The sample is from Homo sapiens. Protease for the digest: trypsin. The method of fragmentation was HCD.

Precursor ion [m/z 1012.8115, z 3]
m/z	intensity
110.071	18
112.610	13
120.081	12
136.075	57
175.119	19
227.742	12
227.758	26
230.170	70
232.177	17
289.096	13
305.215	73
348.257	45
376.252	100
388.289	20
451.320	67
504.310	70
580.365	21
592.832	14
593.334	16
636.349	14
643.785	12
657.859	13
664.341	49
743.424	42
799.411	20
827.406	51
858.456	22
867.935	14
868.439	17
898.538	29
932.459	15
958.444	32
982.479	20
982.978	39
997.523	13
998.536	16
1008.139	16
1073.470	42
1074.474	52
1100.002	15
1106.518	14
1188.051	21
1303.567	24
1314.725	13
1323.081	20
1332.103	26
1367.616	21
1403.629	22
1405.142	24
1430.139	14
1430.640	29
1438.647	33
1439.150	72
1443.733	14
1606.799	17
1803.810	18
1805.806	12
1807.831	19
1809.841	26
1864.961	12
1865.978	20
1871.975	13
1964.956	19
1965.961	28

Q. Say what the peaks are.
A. 451.320 [y1 +K[+304.2071]], 580.365 [y2 +E], 743.424 [y3 +Y], 858.456 [y4 +D], 592.832 [y7++ +AVR], 982.479 [y13++], 376.252 [b1 +[+304.2071]-A], 504.310 [b2 +Q], 664.341 [b3 +C[+57.0215]], 827.406 [b4 +Y], 958.444 [b5 +M], 1073.470 [b6 +D], 1303.567 [b8 +TE], 997.523 [y5-NH3], 348.257 [a1], 636.349 [a3], 799.411 [a4], 136.075 [Imm-Y], 305.215 [whole tag], 593.334 [y7++ isotope], 982.978 [y13++ isotope], 1074.474 [b6 isotope]

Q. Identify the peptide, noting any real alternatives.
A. [+304.2071]-AQC[+57.0215]YMDTEQYEEAVRDYEK[+304.2071] (confidence 99%)

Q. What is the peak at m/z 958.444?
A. The annotation at m/z 958.444 is b5, which stands for the first 5 residues (AQCYM), charge 1+.

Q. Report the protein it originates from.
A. DnaJ homolog subfamily C member 7 (DNAJC7, Q99615), residues 335 to 353.

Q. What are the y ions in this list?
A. y1, y2, y3, y4, y7 and y13.